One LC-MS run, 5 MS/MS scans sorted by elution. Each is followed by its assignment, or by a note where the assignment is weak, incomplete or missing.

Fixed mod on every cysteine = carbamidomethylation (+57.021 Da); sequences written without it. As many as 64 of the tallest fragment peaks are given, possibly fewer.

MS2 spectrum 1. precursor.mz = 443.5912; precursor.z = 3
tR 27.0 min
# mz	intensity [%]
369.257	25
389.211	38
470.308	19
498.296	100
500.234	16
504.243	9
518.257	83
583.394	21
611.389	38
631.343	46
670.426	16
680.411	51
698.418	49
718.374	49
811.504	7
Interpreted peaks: {"y3 +E[Methyl]AR": 389.211, "y4 +E": 518.257, "y5 +L": 631.343, "y6 +S": 718.374, "b3 +RVL": 369.257, "b4 +E": 498.296, "b5 +L": 611.389, "b6 +S": 698.418, "b7 +L": 811.504, "b6-H2O": 680.411, "a4": 470.308, "a5": 583.394, "a6": 670.426}
Possible sequences:
  RVLELSLEE[Methyl]AR (70%)
  RVLELSLEEAR[Methyl] (10%)
  RVLELSLE[Methyl]EAR (5%)
Positional isomers that this scan does not fully resolve.

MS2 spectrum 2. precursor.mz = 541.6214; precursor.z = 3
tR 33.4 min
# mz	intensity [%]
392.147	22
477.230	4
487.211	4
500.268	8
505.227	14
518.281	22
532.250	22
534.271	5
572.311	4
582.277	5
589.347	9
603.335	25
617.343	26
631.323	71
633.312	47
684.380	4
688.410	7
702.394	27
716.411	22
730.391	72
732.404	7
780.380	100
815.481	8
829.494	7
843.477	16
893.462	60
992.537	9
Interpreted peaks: {"y4": 518.281, "y5 +D": 633.312, "y6 +F": 780.380, "y7 +L": 893.462, "y8 +V": 992.537, "b4": 532.250, "b5 +V": 631.323, "b6 +V": 730.391, "b7 +L": 843.477, "y4-H2O": 500.268, "a6": 702.394, "a7": 815.481, "internal FDE": 392.147}
Possible sequences:
  [Formyl]-RPYSVVLFDEIEK (45%)
  RPYS[Formyl]VVLFDEIEK (35%)
  something else (20%)
Positional isomers that this scan does not fully resolve.

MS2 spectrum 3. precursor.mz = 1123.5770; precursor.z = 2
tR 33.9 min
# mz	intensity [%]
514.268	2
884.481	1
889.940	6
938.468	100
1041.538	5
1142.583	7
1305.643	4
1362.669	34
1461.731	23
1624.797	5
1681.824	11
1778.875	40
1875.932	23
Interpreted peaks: {"y10": 1041.538, "y11 +T": 1142.583, "y12 +Y": 1305.643, "y13 +G": 1362.669, "y14 +V": 1461.731, "y15 +Y": 1624.797, "y16 +G": 1681.824, "y17 +P": 1778.875, "y17^2": 889.940, "y18 +P": 1875.932, "y18^2": 938.468, "b9": 884.481, "internal PPGYV": 514.268}
Possible sequences:
  LIGSPPGYVGYTE[Dehydrated]GGQLTEAVR (10%)
  LIGSPPGYVGYTEGGQLTE[Dehydrated]AVR (10%)
  LIGSPPGYVGYTEGGQLT[Dehydrated]EAVR (10%)
  something else (70%)
Positional isomers that this scan does not fully resolve.

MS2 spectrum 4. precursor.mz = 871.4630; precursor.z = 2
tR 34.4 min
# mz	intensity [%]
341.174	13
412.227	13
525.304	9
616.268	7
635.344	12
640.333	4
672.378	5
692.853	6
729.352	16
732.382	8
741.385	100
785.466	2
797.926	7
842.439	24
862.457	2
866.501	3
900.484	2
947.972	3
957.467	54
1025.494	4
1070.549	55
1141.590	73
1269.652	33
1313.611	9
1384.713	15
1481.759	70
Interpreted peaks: {"y6": 616.268, "y7 +I": 729.352, "y8 +L": 842.439, "y9 +D": 957.467, "y10 +I": 1070.549, "y11 +A": 1141.590, "y12^2 +K": 635.344, "y13 +D": 1384.713, "y13^2": 692.853, "y14 +P": 1481.759, "y14^2": 741.385, "y15^2 +L": 797.926, "b6": 672.378, "b7 +I": 785.466, "b8 +D": 900.484, "b14-NH3^2": 732.382, "precursor-H2O^2": 862.457, "internal PDKAI": 525.304, "internal PDKAID": 640.333}
Possible sequences:
  FLPDKAIDLID[Dehydrated]EAGSR (45%)
  FLPDKAIDLIDE[Dehydrated]AGSR (25%)
  FLPDKAIDLIDEAGS[Dehydrated]R (15%)
  something else (15%)
Positional isomers that this scan does not fully resolve.

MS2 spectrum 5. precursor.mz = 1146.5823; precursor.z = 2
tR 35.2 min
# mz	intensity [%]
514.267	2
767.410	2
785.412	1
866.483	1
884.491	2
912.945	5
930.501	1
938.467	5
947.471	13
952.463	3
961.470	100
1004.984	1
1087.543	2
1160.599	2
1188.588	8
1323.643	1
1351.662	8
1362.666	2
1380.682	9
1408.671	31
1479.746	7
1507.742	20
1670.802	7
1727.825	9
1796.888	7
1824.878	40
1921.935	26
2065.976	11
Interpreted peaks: none made
Possible sequences: no peptide assigned

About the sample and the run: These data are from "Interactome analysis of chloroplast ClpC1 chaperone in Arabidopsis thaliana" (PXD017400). The sample comes from Arabidopsis thaliana. Experimental condition: material: rosette leaf, StrepTactin affinity eluate. Protein cleavage by trypsin. The measurements were made on Q Exactive.